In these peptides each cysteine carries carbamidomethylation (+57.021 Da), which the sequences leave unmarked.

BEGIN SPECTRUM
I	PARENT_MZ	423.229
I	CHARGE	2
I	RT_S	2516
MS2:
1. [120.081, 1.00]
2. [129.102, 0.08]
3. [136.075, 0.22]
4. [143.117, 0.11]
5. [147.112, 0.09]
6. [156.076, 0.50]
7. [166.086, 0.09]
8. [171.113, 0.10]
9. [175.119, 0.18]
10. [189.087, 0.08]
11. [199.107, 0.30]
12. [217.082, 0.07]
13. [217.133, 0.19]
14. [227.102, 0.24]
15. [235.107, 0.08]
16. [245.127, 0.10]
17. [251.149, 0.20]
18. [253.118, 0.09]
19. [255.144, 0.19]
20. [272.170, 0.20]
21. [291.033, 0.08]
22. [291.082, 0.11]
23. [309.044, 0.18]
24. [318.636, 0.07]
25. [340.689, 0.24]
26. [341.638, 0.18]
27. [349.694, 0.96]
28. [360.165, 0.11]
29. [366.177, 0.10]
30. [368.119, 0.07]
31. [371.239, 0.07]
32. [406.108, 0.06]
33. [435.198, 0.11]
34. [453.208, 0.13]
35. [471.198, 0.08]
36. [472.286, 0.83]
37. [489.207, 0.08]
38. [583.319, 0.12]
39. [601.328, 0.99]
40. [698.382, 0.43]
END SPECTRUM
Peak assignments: y1 +R (175.119), y2 +P (272.170), y3 +V (371.239), y4 +T (472.286), y5 +E (601.328), y6 +P (698.382), y6²⁺ (349.694), b2 +FP (245.127), y2-NH3 (255.144), y5-H2O (583.319), y6-H2O²⁺ (340.689), a2 (217.133), internal PE-CO (199.107), internal PE (227.102), imm. F (120.081)
Rank 1: FPETVPR (0.99)
Explained intensity: 66%
Cleavages seen: 6 of 6
Protein match: Ephrin type-B receptor 4 (EPHB4, P54760)
Location: 207-213
Taxon: Homo sapiens
Residues whose order the peaks leave open: none

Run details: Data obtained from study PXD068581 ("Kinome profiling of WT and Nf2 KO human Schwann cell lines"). organism=Homo sapiens. Sample details: strain: hTERT ipn02.3 2lambda Schwann cell line; material: cultured Schwann cells; genotype: NF2 knockout; clone: NF2 knockout clone 3; medium: DMEM with 10% fetal bovine serum; extract: multiplexed kinase inhibitor bead (MIB) enrichment. Proteins were cut into peptides with trypsin. For these measurements the instrument was Q Exactive HF and fragmentation was done by HCD.